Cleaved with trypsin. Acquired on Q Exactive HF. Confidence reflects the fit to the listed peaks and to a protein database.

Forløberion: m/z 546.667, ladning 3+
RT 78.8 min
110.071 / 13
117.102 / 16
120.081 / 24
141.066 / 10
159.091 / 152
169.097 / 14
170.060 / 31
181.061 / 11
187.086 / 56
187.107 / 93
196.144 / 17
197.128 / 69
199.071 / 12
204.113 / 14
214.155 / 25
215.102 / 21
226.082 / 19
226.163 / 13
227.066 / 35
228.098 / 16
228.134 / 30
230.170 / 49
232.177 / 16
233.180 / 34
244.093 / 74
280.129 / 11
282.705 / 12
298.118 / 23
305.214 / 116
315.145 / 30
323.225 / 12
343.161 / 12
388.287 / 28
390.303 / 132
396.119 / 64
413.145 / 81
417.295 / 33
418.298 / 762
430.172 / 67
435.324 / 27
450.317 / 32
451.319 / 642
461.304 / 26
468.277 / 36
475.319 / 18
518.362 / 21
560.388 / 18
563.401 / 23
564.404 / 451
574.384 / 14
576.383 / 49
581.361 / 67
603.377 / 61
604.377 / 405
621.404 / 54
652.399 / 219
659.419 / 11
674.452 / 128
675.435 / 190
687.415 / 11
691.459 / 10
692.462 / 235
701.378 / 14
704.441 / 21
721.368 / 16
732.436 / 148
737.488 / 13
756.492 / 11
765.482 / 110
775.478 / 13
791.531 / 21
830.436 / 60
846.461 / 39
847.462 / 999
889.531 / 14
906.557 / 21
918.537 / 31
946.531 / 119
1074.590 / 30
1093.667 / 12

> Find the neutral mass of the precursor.
A neutral mass of 1636.979 Da follows from (m/z − 1.00728) × 3.

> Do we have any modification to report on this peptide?
Yes, this peptide has a TMTpro tag on the N-terminus and a TMTpro tag on K8.

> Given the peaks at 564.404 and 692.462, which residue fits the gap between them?
The gap amounts to 128.058; the matching residue is glutamine (Q) at residue mass 128.059.

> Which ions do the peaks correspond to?
451.32 is y1 +K(+304.21), 226.16 is y1^2, 564.40 is y2 +L, 282.71 is y2^2, 692.46 is y3 +Q, 791.53 is y4 +V, 906.56 is y5 +D, 418.30 is b1 +(+304.21)-I, 604.38 is b2 +W, 732.44 is b3 +Q, 847.46 is b4 +D, 946.53 is b5 +V, 1074.59 is b6 +Q, 674.45 is y3-H2O, 675.44 is y3-NH3, 889.53 is y5-NH3, 830.44 is b4-NH3, 390.30 is a1, 576.38 is a2, 704.44 is a3, 918.54 is a5, 187.11 is internal-DV-CO, 215.10 is internal-DV, 228.13 is internal-VQ, 244.09 is internal-QD, 315.15 is internal-WQ, 343.16 is internal-QDV, 430.17 is internal-WQD, 159.09 is imm(W), 305.21 is cleaved tag

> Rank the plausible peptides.
(+304.21)-IWQDVQLK(+304.21)
Match probability: 99%

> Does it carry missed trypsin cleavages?
There are none.